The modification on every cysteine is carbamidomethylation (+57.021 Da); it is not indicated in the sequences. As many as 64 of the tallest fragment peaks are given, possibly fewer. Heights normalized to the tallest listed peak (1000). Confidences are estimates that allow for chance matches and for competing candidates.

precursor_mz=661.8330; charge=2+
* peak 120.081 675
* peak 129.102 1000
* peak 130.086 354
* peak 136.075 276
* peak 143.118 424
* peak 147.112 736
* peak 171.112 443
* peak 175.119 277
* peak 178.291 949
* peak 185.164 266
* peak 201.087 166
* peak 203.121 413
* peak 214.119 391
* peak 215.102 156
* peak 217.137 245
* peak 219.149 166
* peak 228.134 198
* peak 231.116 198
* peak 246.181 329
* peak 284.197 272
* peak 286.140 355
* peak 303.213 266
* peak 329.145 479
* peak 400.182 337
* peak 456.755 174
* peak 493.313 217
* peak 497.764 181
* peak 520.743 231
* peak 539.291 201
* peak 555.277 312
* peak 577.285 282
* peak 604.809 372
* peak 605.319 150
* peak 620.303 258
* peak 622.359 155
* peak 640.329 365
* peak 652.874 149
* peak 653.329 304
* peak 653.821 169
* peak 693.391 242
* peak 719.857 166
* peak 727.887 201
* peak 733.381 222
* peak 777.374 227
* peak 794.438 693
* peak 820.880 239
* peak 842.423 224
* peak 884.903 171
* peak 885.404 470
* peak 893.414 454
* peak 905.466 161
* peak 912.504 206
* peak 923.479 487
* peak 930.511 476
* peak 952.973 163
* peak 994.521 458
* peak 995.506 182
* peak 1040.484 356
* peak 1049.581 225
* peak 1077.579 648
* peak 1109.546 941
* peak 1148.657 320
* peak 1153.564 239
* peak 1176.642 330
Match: [Carbamyl]-AVDAETAEKAFK (80%)
Neutral mass: 1321.651 Da
Identified fragments: 129.102 y1-H2O; 1109.546 y10; 147.112 y1; 794.438 y7; 120.081 F immonium; 923.479 y8; 329.145 b3; 994.521 y9; 214.119 b2; 604.809 y11²⁺; 286.140 int VDA; 130.086 y1-NH3; 400.182 b4; 555.277 y10²⁺; 693.391 y6; 493.313 y4; 497.764 y9²⁺; 905.466 y8-H2O; 622.359 y5

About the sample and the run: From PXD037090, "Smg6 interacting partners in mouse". organism=Mus musculus. Experimental condition: material: chromatoid body from testis; genotype: Smg6 germ-cell conditional knockout (Ngn3-Cre); extract: DDX4 immunoprecipitation (chromatoid body isolation). The digesting enzyme was trypsin. Fragmentation by HCD; spectra measured on LTQ Orbitrap Elite.